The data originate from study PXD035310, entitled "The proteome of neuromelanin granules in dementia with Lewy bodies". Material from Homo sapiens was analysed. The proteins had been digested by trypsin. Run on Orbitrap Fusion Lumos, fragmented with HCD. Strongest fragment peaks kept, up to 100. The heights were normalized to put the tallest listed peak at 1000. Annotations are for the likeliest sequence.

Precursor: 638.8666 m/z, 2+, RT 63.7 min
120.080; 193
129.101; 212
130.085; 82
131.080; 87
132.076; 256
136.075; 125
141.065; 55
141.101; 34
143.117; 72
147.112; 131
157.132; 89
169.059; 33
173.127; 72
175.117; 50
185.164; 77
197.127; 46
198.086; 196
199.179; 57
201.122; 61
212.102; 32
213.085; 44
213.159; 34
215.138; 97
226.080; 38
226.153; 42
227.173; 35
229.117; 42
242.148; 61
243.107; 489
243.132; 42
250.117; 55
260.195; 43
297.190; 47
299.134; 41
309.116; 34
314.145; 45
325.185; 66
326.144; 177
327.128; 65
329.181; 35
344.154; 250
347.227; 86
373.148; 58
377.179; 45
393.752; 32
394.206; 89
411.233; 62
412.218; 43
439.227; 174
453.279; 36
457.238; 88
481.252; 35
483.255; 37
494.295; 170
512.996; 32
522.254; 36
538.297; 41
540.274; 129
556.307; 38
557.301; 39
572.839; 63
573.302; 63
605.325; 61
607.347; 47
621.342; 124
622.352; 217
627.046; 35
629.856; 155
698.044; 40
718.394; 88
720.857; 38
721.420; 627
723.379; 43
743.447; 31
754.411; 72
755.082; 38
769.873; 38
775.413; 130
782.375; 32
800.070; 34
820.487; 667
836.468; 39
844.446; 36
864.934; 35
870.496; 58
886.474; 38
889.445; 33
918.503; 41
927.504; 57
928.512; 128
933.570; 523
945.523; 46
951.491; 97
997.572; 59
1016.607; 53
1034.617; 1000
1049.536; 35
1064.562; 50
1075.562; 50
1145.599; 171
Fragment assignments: 1034.62 is y9 | 820.49 is y7 | 721.42 is y6 | 933.57 is y8 | 243.11 is b2 | 344.15 is b3 | 622.35 is y5 | 129.10 is y1-18 | 120.08 is imm F | 326.14 is b3-18 | 439.23 is b4-18 | 494.30 is y4 | 629.86 is prec-18^2 | 147.11 is y1 | 215.14 is TL internal | 457.24 is b4 | 347.23 is y3 | 130.09 is y1-17 | 185.16 is LV-28 internal | 173.13 is TV-28 internal | 327.13 is b3-17 | 572.84 is y10-18^2 | 201.12 is TV internal | 605.33 is y5-17 | 1016.61 is y9-18 | 197.13 is TL-18 internal | 377.18 is QFT internal | 538.30 is b5-18 | 226.08 is b2-17 | 556.31 is b5 | 213.16 is LV internal
Best hit: (+57.02)-GQTLVVQFTVK
Certainty: tentative
Neutral mass: 1275.719 Da